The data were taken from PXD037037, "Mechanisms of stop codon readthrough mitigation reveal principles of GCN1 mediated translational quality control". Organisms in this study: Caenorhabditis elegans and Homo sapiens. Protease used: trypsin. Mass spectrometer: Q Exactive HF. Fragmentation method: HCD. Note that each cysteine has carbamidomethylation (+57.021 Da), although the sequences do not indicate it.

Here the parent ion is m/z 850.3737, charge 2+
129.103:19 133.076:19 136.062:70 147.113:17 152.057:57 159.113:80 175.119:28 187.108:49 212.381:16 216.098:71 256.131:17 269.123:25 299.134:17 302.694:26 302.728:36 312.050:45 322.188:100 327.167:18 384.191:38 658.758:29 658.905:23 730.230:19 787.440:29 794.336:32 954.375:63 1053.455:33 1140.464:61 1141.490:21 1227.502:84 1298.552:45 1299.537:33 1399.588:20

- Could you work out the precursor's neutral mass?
  First m/z − 1.00728, then × 2: 1698.733 Da.

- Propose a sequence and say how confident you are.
  SVNTASSVCNENDFR [99%]

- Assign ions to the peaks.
  175.119 y1, 322.188 y2, 794.336 y6, 954.375 y7, 1053.455 y8, 1140.464 y9, 1227.502 y10, 1298.552 y11, 1399.588 y12, 187.108 b2, 384.191 b4-H2O, 159.113 a2, 216.098 internal-NT

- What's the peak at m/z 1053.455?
  m/z 1053.455 is y8: the last 8 residues (VCNENDFR), charge 1+.

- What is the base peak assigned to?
  m/z 322.188 is assigned as y2, that is, the last 2 residues (FR), charge 1+.

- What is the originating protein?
  Low-density lipoprotein receptor-related protein (lrp-1, Q04833, Caenorhabditis elegans), residues 45 to 59.

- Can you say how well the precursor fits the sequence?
  Referenced to the computed m/z of 850.3707, the error is +3.6 ppm.